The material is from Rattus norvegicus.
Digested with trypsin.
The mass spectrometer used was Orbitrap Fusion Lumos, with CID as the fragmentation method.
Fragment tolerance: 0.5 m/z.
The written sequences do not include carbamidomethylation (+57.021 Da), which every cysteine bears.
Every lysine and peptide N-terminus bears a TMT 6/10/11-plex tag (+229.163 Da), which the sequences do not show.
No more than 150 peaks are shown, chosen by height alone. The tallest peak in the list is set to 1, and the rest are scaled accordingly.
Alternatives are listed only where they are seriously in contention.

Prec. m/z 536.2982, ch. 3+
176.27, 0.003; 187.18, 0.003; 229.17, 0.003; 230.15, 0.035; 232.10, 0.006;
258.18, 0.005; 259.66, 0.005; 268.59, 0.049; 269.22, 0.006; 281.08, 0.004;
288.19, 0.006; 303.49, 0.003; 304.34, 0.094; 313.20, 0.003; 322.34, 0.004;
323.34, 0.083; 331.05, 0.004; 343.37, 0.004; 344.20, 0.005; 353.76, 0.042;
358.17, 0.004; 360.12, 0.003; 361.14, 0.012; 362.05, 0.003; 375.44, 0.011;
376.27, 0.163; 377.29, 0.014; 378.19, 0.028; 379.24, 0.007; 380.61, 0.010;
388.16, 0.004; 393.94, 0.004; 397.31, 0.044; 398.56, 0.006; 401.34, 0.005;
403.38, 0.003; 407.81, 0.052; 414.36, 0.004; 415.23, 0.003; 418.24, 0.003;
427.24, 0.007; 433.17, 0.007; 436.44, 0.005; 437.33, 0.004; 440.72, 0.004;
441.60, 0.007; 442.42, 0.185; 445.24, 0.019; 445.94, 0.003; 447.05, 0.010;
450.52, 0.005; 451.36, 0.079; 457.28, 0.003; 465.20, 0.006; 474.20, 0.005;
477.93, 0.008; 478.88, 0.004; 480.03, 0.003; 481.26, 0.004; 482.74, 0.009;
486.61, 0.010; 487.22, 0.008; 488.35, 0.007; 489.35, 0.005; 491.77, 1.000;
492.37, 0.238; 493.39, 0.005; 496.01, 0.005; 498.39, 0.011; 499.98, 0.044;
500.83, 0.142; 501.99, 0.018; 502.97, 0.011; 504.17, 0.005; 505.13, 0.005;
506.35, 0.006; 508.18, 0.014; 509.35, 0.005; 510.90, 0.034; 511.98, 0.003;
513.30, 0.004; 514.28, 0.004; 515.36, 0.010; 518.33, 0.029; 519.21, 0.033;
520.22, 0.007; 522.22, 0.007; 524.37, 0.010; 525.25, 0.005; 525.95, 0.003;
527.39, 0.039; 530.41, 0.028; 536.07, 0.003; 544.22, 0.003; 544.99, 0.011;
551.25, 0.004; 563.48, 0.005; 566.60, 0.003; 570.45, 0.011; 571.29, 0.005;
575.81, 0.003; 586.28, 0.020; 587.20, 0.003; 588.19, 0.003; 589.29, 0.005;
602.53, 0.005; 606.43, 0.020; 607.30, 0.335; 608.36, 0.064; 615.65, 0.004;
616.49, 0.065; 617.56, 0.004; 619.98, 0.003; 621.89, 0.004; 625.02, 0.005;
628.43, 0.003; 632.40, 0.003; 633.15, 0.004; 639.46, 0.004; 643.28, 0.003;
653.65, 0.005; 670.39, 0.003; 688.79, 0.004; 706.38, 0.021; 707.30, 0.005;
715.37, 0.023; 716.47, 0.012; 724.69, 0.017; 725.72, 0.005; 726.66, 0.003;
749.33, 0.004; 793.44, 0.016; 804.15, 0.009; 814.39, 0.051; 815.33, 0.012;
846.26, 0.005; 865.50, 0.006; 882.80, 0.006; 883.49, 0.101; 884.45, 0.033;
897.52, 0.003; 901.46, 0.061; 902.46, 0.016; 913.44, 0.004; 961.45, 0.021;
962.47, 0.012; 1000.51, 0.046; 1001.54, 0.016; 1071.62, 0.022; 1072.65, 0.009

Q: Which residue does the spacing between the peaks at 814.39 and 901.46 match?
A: Measured gap 87.07 versus residue mass 87.03: a match to serine (S).

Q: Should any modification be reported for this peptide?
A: No, nothing to report.

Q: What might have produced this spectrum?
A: LGGEEVSVACK
P(correct): 99%
Next best: -

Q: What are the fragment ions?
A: 268.59 y2^2+; 304.34 y3^2+; 353.76 y4^2+; 376.27 y1; 377.29 y1 isotope; 397.31 y5^2+; 407.81 b6^2+; 442.42 b7-18^2+; 451.36 b7^2+; 491.77 b8-18^2+; 500.83 b8^2+; 518.33 y2-18; 519.21 y2-17; 520.22 y2-17 isotope; 527.39 b9-18^2+; 530.41 precursor-18^3+; 607.30 y3; 608.36 y3 isotope; 616.49 b10^2+; 706.38 y4; 707.30 y4 isotope; 715.37 b5; 716.47 b5 isotope; 814.39 b6; 815.33 b6 isotope; 883.49 b7-18; 884.45 b7-18 isotope; 901.46 b7; 902.46 b7 isotope; 1000.51 b8; 1001.54 b8 isotope; 1071.62 b9; 1072.65 b9 isotope

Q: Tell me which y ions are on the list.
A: y1, y2, y3, y4 and y5.

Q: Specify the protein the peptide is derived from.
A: Alpha-2-HS-glycoprotein (Ahsg, P24090), residues 238 to 248.

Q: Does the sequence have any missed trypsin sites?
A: No, none.

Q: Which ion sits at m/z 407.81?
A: m/z 407.81, ion b6^2+, the first 6 residues (LGGEEV), charge 2+.